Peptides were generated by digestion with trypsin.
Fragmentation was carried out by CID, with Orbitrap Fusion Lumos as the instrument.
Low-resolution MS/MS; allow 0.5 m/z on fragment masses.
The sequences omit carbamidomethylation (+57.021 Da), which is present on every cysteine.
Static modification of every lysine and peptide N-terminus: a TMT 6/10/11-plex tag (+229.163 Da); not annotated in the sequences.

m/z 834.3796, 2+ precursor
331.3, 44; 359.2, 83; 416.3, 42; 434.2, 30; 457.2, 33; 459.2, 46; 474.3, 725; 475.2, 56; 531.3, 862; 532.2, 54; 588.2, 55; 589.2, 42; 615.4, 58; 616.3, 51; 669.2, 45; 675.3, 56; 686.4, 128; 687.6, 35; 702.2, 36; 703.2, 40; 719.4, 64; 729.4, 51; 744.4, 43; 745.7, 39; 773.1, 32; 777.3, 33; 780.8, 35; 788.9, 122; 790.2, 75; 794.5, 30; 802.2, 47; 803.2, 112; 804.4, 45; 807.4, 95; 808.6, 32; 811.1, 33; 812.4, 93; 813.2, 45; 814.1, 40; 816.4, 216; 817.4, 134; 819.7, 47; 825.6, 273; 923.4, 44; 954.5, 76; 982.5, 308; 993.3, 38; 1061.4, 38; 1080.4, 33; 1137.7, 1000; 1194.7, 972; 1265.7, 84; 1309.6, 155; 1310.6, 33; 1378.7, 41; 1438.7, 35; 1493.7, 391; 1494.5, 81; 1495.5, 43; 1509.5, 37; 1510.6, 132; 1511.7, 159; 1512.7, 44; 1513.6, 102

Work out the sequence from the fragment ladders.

The precursor sits at m/z 834.3796 with charge 2+, so the neutral mass is 1666.745 Da.

Reading the y ions from the C-terminus, with water plus a proton (19.018) as the start:
y 474.3: +455.3 = a gap, not read here
y 686.4: +212.1 = tentatively D + P, or L/I + V, order unknown
y 1080.4: +394.0 = a gap, not read here
y 1137.7: +57.3 = G
y 1309.6: +171.9 = tentatively A + T, or D + G, order unknown
Gap from the last y ion to MH+: 358.2 = E with the terminal +229.16

Starting from a proton (1.007), the b series reads from the N-terminus:
b1 359.2: +358.2 = E with the terminal +229.16
b2 416.3: +57.1 = G
b3 531.3: +115.0 = D
b4 588.2: +56.9 = G
b5 675.3: +87.1 = S
b7 982.5: +307.2 = tentatively C(+57.02) + F, or C(+57.02) + M(+15.99), order unknown
b 1265.7: +283.2 = tentatively P + W, order unknown
b 1378.7: +113.0 = L/I
b 1493.7: +115.0 = D
Remaining mass between the last b ion and MH+ - H2O: 156.0 = R

Given the precursor mass, the b ion at 1265.7 and the y ion at 474.3 break bonds that are 71.2 apart: A

Combined: EGDGS<307.2><212.1>ALDR. These steps give only the mass of each gap. Mass does not tell L from I, so L stands for either.

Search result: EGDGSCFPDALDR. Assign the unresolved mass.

307.2 Da is C[Carbamidomethyl]F, whose residues add up to 307.099.
212.1 Da is PD, whose residues add up to 212.080.
Peptide mass: 1666.746 Da (calculated).

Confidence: 0.99
Annotated peaks: {"y4": 474.3, "y6": 686.4, "y9": 1080.4, "y10": 1137.7, "y12": 1309.6, "b1": 359.2, "b2": 416.3, "b3": 531.3, "b4": 588.2, "b5": 675.3, "b7": 982.5, "b10": 1265.7, "b11": 1378.7, "b12": 1493.7, "y4-NH3": 457.2, "y7-NH3": 816.4, "b8-H2O": 1061.4, "a1": 331.3, "a6": 807.4, "a7": 954.5, "parent-H2O^2": 825.6, "y4 iso1": 475.2, "b3 iso1": 532.2, "y6 iso1": 687.6, "y12 iso1": 1310.6, "b12 iso1": 1494.5}